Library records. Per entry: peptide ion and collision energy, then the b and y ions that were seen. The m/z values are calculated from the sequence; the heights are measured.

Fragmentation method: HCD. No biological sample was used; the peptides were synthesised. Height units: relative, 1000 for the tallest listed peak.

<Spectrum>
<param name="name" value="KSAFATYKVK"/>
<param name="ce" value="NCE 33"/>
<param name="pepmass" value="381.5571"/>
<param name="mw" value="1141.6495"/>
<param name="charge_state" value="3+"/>
<m_z>147.113 216.134 246.181 287.171 319.697 355.216 374.276 428.750 434.240 505.277 537.340 606.325 638.387 709.424 856.493</m_z>
<intensity>630 74 1000 370 148 37 889 148 667 296 926 37 741 556 185</intensity>
<annotation>"y1" "b2" "y2" "b3" "y5²⁺" "y6²⁺" "y3" "y7²⁺" "b4" "b5" "y4" "b6" "y5" "y6" "y7"</annotation>
</Spectrum>

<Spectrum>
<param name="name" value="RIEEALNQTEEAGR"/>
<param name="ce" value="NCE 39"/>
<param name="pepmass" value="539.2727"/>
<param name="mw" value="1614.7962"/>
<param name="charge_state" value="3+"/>
<m_z>175.119 232.140 270.192 300.161 303.178 399.235 432.220 477.754 528.278 561.263 599.315 662.310 712.399 790.369 826.442 904.412 954.500</m_z>
<intensity>170 140 40 10 370 140 380 20 590 430 1000 420 380 90 190 70 30</intensity>
<annotation>"y1" "y2" "b2" "b5²⁺" "y3" "b3" "y4" "b8²⁺" "b4" "y5" "b5" "y6" "b6" "y7" "b7" "y8" "b8"</annotation>
</Spectrum>

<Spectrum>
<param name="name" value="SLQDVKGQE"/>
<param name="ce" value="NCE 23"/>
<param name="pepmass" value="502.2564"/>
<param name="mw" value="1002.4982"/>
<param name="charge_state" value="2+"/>
<m_z>148.060 201.123 329.182 333.140 402.198 428.730 444.209 458.740 461.235 543.277 560.304 675.331 728.394 803.389 856.452</m_z>
<intensity>170 650 170 50 1000 40 140 100 190 80 150 730 20 960 190</intensity>
<annotation>"y1" "b2" "b3" "y3" "y7²⁺" "b8²⁺" "b4" "y8²⁺" "y4" "b5" "y5" "y6" "b7" "y7" "b8"</annotation>
</Spectrum>

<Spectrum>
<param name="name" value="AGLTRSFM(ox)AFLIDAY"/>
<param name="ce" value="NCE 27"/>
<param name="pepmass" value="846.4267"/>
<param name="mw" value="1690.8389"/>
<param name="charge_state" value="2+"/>
<m_z>182.081 242.150 253.118 343.198 368.145 440.721 476.239 481.229 499.299 549.774 586.331 594.313 606.316 662.858 720.371 733.399 741.382 755.890 880.435 951.472 1098.540 1211.624 1324.708 1439.735 1510.772</m_z>
<intensity>290 20 250 30 150 70 490 130 50 1000 20 60 950 170 340 60 20 60 150 260 580 550 260 90 20</intensity>
<annotation>"y1" "b3" "y2" "b4" "y3" "b8²⁺" "b9²⁺" "y4" "b5" "b10²⁺" "b6" "y5" "b11²⁺" "b12²⁺" "b13²⁺" "b7" "y6" "b14²⁺" "b8" "b9" "b10" "b11" "b12" "b13" "b14"</annotation>
</Spectrum>

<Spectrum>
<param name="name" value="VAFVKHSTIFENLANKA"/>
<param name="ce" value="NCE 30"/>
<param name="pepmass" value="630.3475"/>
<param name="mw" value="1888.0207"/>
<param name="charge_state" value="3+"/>
<m_z>171.113 218.150 318.181 332.193 385.221 403.230 417.250 435.745 453.738 492.287 510.280 516.314 565.821 630.357 672.849 687.364 736.896 743.906 759.400 769.436 779.425 786.431 836.446 859.965 870.483 895.483 906.468 983.567 1019.552 1120.600 1130.636 1207.632 1344.691</m_z>
<intensity>390 180 150 180 40 250 40 100 50 120 20 110 80 1000 60 190 100 70 220 40 60 140 50 290 90 140 340 70 60 30 20 40 30</intensity>
<annotation>"b2" "y2" "b3" "y3" "b7²⁺" "y4" "b4" "b8²⁺" "y8²⁺" "b9²⁺" "y9²⁺" "y5" "b10²⁺" "y6" "y12²⁺" "b12²⁺" "y13²⁺" "b13²⁺" "y7" "b7" "b14²⁺" "y14²⁺" "b15²⁺" "y15²⁺" "b8" "y16²⁺" "y8" "b9" "y9" "y10" "b10" "y11" "y12"</annotation>
</Spectrum>

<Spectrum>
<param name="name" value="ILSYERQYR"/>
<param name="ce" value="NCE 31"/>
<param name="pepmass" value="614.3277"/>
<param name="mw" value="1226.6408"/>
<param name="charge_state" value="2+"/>
<m_z>175.119 227.175 311.675 314.207 338.182 457.728 466.241 501.244 557.786 606.313 622.342 762.414 890.473 1001.480 1053.536 1114.564</m_z>
<intensity>933 800 1000 200 100 233 300 600 567 500 300 233 267 367 567 67</intensity>
<annotation>"y1" "b2" "y4²⁺" "b3" "y2" "y6²⁺" "y3" "y7²⁺" "y8²⁺" "b5" "y4" "b6" "b7" "y7" "b8" "y8"</annotation>
</Spectrum>

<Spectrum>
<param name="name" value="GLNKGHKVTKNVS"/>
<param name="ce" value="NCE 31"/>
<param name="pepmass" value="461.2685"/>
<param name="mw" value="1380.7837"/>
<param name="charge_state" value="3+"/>
<m_z>106.050 171.113 205.118 304.169 368.217 388.237 417.751 468.275 485.277 532.322 548.304 549.325 589.344 606.346 607.331 638.878 647.372 775.467</m_z>
<intensity>545 659 227 182 864 205 409 159 250 432 409 318 591 1000 364 159 409 114</intensity>
<annotation>"y1" "b2" "y2" "b6²⁺" "b7²⁺" "y7²⁺" "b8²⁺" "b9²⁺" "y9²⁺" "b10²⁺" "y5" "y10²⁺" "b11²⁺" "y11²⁺" "b6" "b12²⁺" "y6" "y7"</annotation>
</Spectrum>

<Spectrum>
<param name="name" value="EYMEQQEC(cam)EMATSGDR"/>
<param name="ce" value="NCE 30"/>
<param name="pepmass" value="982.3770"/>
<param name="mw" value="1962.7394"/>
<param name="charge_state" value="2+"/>
<m_z>175.119 293.113 347.167 424.154 434.199 535.247 553.196 606.284 737.325 866.367 1026.398 1155.441 1283.499 1411.558 1540.600 1671.641</m_z>
<intensity>250 740 230 190 490 670 130 750 430 320 830 1000 660 350 220 50</intensity>
<annotation>"y1" "b2" "y3" "b3" "y4" "y5" "b4" "y6" "y7" "y8" "y9" "y10" "y11" "y12" "y13" "y14"</annotation>
</Spectrum>

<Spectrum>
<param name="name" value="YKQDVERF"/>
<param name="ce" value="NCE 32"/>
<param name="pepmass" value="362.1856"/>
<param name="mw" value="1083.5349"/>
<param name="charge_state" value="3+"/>
<m_z>166.086 226.119 268.129 292.166 322.187 420.224 451.230 535.251 550.298 665.325 793.384</m_z>
<intensity>680 60 120 220 430 120 1000 160 350 240 240</intensity>
<annotation>"y1" "y3²⁺" "b4²⁺" "b2" "y2" "b3" "y3" "b4" "y4" "y5" "y6"</annotation>
</Spectrum>

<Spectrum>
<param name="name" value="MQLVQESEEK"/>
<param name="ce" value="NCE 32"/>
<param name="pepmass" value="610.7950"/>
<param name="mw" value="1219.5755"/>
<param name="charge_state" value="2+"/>
<m_z>147.113 260.106 276.155 373.190 405.198 424.703 472.259 492.230 621.273 749.331 848.400 961.484 1089.542</m_z>
<intensity>50 1000 110 340 50 10 30 230 210 400 580 880 70</intensity>
<annotation>"y1" "b2" "y2" "b3" "y3" "y7²⁺" "b4" "y4" "y5" "y6" "y7" "y8" "y9"</annotation>
</Spectrum>

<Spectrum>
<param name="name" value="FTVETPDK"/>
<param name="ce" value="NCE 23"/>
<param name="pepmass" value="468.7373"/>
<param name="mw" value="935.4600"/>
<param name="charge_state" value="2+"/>
<m_z>147.113 249.123 344.679 359.193 395.203 460.240 477.234 589.283 688.351 789.399</m_z>
<intensity>20 490 50 100 40 320 20 290 1000 300</intensity>
<annotation>"y1" "b2" "y6²⁺" "y3" "y7²⁺" "y4" "b4" "y5" "y6" "y7"</annotation>
</Spectrum>

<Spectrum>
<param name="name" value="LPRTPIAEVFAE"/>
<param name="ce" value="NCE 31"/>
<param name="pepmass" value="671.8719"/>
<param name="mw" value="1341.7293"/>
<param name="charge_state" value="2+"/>
<m_z>148.060 211.144 219.098 339.719 366.166 367.245 375.237 439.758 465.234 468.293 489.293 562.827 565.346 598.345 678.430 749.467 878.509 977.578 1124.646 1132.600 1195.683</m_z>
<intensity>290 20 450 10 210 20 50 550 30 40 350 70 40 30 130 150 1000 890 300 10 40</intensity>
<annotation>"y1" "b2" "y2" "b6²⁺" "y3" "b3" "b7²⁺" "b8²⁺" "y4" "b4" "b9²⁺" "b10²⁺" "b5" "b11²⁺" "b6" "b7" "b8" "b9" "b10" "y10" "b11"</annotation>
</Spectrum>